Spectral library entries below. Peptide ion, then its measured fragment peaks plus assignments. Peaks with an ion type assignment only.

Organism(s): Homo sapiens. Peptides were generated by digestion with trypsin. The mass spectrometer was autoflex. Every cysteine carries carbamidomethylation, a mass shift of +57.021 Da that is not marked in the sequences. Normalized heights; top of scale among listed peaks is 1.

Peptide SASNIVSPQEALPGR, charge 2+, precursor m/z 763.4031
329.196 <0.183> <y3>
342.138 <0.214> <b4-H2O>
360.152 <0.302> <b4>
455.220 <0.149> <b5-H2O>
456.208 <0.147> <b5-NH3>
473.231 <0.929> <b5>
513.311 <0.072> <y5>
518.276 <0.064> <y10-H2O 2+>
554.294 <0.155> <b6-H2O>
572.305 <0.167> <b6>
719.874 <0.073> <y14 2+>
867.466 <0.772> <y8>
954.497 <0.847> <y9>
1053.568 <1.000> <y10>
Match probability: 0.99

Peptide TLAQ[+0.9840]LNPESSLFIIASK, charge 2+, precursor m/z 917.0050
286.173 <0.157> <b3>
305.180 <0.196> <y3>
415.217 <0.414> <b4>
418.262 <0.151> <y4>
428.211 <0.131> <internal-AQ[+0.9840]LN>
510.284 <0.159> <b5-H2O>
528.295 <0.279> <b5>
596.336 <0.131> <y11 2+>
625.314 <0.324> <b6-NH3>
642.341 <0.593> <b6>
678.420 <0.131> <y6>
809.937 <0.226> <y15 2+>
878.533 <0.117> <y8>
908.493 <0.213> <parent-NH3 2+>
1191.660 <1.000> <y11>
1305.706 <0.275> <y12>
Match probability: 0.99

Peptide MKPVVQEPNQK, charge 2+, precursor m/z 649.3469
275.170 <0.049> <y2>
340.165 <0.068> <b3-NH3>
469.237 <0.042> <y4-NH3>
486.268 <0.270> <y4>
511.264 <0.055> <y9-NH3 2+>
519.778 <0.947> <y9 2+>
583.831 <0.047> <y10 2+>
615.305 <0.252> <y5>
726.344 <0.055> <y6-NH3>
743.374 <0.158> <y6>
842.437 <0.469> <y7>
941.508 <0.127> <y8>
1020.549 <0.104> <y9-H2O>
1021.524 <0.041> <y9-NH3>
1038.557 <1.000> <y9>
Match probability: 0.99

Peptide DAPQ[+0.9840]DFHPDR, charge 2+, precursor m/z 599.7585
387.197 <0.350> <y3>
395.153 <0.098> <b4-H2O>
449.190 <0.053> <y7-H2O 2+>
498.214 <0.066> <y8-NH3 2+>
506.726 <1.000> <y8 2+>
524.254 <0.154> <y4>
542.243 <0.085> <y9 2+>
671.323 <0.270> <y5>
786.352 <0.390> <y6>
812.322 <0.148> <b7>
915.396 <0.161> <y7>
995.440 <0.071> <y8-NH3>
1012.456 <0.168> <y8>
Match probability: 0.99